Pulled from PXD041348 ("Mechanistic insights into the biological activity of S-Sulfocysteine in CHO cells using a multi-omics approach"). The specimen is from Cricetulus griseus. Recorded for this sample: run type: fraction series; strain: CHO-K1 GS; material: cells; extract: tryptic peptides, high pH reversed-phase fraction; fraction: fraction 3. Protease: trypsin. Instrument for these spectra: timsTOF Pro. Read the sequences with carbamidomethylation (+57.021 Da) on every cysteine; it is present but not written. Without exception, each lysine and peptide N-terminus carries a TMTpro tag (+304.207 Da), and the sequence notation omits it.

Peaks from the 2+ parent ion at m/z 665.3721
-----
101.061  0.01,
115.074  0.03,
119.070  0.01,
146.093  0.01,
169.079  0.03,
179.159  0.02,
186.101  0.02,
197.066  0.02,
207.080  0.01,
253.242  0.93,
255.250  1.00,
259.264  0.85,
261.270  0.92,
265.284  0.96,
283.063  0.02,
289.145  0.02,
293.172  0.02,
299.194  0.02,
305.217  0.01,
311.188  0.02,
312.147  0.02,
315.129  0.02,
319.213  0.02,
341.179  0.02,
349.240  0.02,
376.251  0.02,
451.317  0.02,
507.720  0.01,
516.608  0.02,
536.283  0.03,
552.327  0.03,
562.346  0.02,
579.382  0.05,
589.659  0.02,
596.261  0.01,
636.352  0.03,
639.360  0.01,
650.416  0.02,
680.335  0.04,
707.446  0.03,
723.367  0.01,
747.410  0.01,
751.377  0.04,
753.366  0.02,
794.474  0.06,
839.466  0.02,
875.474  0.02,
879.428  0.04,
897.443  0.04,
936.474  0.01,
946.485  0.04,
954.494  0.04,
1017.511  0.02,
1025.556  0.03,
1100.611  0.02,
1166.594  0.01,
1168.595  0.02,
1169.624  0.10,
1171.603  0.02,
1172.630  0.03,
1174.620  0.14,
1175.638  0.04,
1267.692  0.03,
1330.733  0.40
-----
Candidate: ACSGAQK
Conf.: probable, 90%
Modifications: only the fixed ones
Theoretical neutral mass: 1328.7368 Da
Precursor error: -5.3 ppm
Share of listed intensity explained: 7%
Cleavages seen: 6 of 6
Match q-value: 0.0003
Precursor neutral mass: 1328.730 Da
Cleavage: one end was not made by the enzyme
Stretches of unproven order: none
Peak identities: 794.474: y5 | 579.382: y2 | 954.494: y6 | 879.428: b6 | 680.335: b4 | 751.377: b5 | 536.283: b2 | 707.446: y4 | 376.251: b1 | 650.416: y3 | 562.346: y2-NH3 | 451.317: y1 | 936.474: y6-H2O | 305.217: whole tag